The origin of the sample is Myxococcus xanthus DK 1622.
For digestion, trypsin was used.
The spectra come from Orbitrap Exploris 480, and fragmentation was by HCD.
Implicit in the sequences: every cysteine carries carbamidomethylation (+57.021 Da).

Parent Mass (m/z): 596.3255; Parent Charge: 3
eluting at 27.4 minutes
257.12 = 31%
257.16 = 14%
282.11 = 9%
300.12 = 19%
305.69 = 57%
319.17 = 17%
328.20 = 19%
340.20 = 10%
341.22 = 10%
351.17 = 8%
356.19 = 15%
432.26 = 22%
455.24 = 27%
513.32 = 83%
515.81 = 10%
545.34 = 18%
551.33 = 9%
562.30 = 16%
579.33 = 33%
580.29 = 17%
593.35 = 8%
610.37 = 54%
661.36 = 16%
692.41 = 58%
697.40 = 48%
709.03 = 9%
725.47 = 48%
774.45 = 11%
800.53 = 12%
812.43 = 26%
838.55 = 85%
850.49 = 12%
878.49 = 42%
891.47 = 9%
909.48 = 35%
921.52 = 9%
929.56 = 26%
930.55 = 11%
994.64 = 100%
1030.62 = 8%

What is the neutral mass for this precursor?
It comes to 1785.955 Da, via (m/z − 1.00728) × 3.

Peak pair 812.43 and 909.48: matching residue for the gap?
The difference is 97.05, which corresponds to proline (P), residue mass 97.05.

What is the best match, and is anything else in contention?
AAVSHLLWPDSPPAAVR
P(correct): 99%
Other contenders: nothing close

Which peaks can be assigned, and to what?
y5+ at 513.32, b7+ at 692.41, y6++ at 305.69, y6+ at 610.37, y7+ at 697.40, b8+ at 878.49, y9+ at 909.48, b6+ at 579.33, y9++ at 455.24, y8+ at 812.43, internal-PDS at 300.12, y3-NH3+ at 328.20, y12++ at 661.36, y5++ at 257.16, a8+ at 850.49, y7-H2O++ at 340.20, y9-H2O+ at 891.47, a6+ at 551.33, internal-PDS-H2O at 282.11

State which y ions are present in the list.
y5, y6, y7, y8, y9 and y12.

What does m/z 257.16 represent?
mz=257.16; ion=y5++; description=the last 5 residues (PAAVR), charge 2+

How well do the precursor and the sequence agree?
The m/z should be 596.3248 in theory, so the error is +1.2 ppm.

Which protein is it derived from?
Bacterial transcriptional activator domain-containing protein (MXAN_3497, Q1D6N2), residues 65 to 81.